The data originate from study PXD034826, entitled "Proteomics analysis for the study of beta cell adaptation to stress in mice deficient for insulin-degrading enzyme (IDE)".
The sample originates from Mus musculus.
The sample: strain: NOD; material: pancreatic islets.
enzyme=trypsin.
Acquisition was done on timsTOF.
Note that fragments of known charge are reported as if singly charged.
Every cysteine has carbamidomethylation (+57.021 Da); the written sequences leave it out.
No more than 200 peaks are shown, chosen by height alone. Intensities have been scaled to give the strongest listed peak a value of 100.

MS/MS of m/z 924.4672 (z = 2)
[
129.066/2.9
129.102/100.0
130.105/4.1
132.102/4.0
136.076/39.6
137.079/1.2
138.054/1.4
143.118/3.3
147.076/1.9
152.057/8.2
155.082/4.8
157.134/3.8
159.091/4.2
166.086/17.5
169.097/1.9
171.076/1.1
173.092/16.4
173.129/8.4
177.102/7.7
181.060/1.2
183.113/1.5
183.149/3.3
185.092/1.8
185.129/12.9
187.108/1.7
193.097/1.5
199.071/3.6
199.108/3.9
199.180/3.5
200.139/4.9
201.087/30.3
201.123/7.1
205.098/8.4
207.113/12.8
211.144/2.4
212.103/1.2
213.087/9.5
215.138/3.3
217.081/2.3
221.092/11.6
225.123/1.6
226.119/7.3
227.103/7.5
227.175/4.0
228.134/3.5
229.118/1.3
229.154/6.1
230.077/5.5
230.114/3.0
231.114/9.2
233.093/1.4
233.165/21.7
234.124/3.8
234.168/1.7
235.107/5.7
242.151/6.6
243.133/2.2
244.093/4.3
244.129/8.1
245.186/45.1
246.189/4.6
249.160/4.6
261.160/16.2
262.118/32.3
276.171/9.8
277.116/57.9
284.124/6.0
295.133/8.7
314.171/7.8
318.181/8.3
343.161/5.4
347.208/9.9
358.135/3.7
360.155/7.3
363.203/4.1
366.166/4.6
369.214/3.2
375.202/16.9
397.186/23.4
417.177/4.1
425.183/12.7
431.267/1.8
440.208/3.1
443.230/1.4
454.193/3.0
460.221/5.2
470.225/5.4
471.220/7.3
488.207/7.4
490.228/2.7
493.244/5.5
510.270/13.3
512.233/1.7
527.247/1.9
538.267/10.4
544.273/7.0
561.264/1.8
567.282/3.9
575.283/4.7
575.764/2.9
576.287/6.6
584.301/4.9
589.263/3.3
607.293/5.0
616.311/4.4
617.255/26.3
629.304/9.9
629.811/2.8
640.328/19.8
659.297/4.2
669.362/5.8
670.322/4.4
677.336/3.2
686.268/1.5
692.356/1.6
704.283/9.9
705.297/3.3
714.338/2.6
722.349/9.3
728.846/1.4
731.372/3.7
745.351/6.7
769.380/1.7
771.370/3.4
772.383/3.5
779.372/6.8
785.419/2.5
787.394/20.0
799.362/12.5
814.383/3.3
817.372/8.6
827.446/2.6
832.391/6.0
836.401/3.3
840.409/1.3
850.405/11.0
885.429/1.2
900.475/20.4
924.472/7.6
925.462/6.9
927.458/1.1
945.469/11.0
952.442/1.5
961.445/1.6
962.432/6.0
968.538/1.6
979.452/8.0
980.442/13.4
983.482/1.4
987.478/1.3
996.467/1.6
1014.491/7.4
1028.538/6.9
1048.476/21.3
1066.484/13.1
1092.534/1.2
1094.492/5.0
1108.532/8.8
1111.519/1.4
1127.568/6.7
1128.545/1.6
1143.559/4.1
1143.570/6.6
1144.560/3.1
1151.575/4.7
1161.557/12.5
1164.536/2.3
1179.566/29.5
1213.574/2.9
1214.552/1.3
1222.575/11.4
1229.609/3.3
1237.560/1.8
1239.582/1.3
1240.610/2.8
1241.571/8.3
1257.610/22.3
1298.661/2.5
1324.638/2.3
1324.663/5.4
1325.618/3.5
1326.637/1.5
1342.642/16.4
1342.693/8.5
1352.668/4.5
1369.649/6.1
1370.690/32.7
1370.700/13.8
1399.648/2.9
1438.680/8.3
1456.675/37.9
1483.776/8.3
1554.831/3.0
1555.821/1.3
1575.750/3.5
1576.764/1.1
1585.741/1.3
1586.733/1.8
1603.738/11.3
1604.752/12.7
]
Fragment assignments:
y1	132.102
y2	245.186
y6	669.362
b2	235.107
b3	363.203
b5	575.283
b6	722.349
b7	779.372
b8	850.405
b9	979.452
b9²⁺	490.228
b10	1066.484
b11	1179.566
b12	1342.642
b13	1399.648
b14	1456.675
b14²⁺	728.846
b15	1603.738
y2-H2O	227.175
y4-H2O	431.267
b4-NH3	443.230
b8-H2O	832.391
b9-H2O	961.445
b9-NH3	962.432
b10-H2O	1048.476
b11-H2O	1161.557
b15-H2O	1585.741
a2	207.113
a11	1151.575
a15	1575.750
int GGF	262.118
int GFL	318.181
int PDF	360.155
int GGFL	375.202
int PDFG	417.177
int YGGF	425.183
int PDFGAE	617.255
Imm-Y	136.076
Imm-Y iso1	137.079
y2 iso1	246.189
a15 iso1	1576.764
b15-H2O iso1	1586.733
b15 iso1	1604.752
Candidates:
1. SFKPDFGAESIYGGFLL | firm, 99%
PTMs: none
Formula: C89H126N18O25
Calculated monoisotopic mass: 1846.9142 Da
Precursor error: +3.1 ppm
Bonds covered: 14 of 16
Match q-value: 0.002
Taxon: Mus musculus
Precursor neutral mass: 1846.920 Da
Stretches of unproven order: S1-F2, P4-D5